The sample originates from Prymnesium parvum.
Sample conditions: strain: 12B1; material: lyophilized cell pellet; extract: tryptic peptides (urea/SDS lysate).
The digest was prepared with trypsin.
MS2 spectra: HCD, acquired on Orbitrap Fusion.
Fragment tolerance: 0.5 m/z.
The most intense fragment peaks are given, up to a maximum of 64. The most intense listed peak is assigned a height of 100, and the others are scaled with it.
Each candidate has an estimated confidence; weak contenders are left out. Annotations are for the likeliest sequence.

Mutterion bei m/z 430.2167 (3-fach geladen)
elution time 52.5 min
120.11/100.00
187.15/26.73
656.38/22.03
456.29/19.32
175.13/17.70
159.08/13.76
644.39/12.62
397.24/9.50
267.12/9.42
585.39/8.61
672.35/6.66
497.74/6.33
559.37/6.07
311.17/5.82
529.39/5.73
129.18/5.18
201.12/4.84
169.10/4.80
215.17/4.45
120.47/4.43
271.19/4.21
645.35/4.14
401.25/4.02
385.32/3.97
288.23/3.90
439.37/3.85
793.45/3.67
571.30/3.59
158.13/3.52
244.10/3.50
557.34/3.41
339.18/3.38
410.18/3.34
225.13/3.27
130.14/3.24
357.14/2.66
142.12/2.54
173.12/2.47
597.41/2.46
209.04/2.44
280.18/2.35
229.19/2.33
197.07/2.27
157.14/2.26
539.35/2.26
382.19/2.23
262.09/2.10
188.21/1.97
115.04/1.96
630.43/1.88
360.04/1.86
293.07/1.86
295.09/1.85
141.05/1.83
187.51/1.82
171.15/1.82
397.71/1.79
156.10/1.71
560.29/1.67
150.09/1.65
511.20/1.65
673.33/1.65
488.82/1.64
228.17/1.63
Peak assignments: 175.13 y1+ +R; 288.23 y2+ +L; 456.29 y4+ +PA; 585.39 y5+ +E; 656.38 y6+ +A; 793.45 y7+ +H; 397.24 y7++; 497.74 y10++ +GGS; 571.30 y11++ +F; 157.14 y1-H2O+; 158.13 y1-NH3+; 271.19 y2-NH3+; 267.12 a2+; 120.11 immonium F
Potential peptides:
* FFGGSHAEPALR (0.99)
Calculated monoisotopic mass: 1287.6360 Da | Bonds covered: 8 of 11 | Source protein: U-box domain-containing protein (AB1Y20_011561, A0AB34IGV7) | Residues: 476-487 | Observed mass: 1287.628 Da | Stretches of unproven order: G3-S5, P9-A10